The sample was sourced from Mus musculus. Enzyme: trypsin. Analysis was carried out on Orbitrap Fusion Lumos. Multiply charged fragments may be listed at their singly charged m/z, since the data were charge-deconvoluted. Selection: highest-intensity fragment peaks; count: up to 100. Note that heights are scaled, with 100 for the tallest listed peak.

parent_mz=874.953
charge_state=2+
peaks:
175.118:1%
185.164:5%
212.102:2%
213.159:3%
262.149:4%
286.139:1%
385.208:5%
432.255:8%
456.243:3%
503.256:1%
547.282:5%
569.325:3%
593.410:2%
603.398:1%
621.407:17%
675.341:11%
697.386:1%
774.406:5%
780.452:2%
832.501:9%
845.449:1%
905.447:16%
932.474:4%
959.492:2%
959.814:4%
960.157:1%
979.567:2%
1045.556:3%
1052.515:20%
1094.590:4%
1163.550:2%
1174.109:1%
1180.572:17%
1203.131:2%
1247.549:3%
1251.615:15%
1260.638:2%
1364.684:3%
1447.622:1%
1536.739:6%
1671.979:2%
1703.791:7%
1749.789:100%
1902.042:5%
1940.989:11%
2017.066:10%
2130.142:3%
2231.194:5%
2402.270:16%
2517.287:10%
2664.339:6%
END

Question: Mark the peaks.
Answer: y1 = 175.118, y2 = 262.149, y4 = 432.255, y5 = 547.282, y6 = 675.341, y7 = 774.406, y8 = 905.447, y9 = 1052.515, y10 = 1180.572, y11 = 1251.615, y12 = 1364.684, y14 = 1536.739, b2 = 213.159, b4 = 385.208, b6 = 569.325, b7 = 697.386, y10-NH3 = 1163.550, a2 = 185.164, int(GDL) = 286.139

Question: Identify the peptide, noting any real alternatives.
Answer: IVGDLAQFMVQN(deam)GLSR
Confidence in the match: 99%

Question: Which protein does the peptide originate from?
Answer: Pyruvate carboxylase, mitochondrial (Pc, Q05920), residues 913 to 928; it is shared, with other genes numbering 1.

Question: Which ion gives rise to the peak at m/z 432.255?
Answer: You are looking at y4 at m/z 432.255, which corresponds to the last 4 residues (GLSR), charge 1+.

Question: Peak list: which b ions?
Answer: b2, b4, b6 and b7.

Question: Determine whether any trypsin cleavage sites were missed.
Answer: No missed cleavages.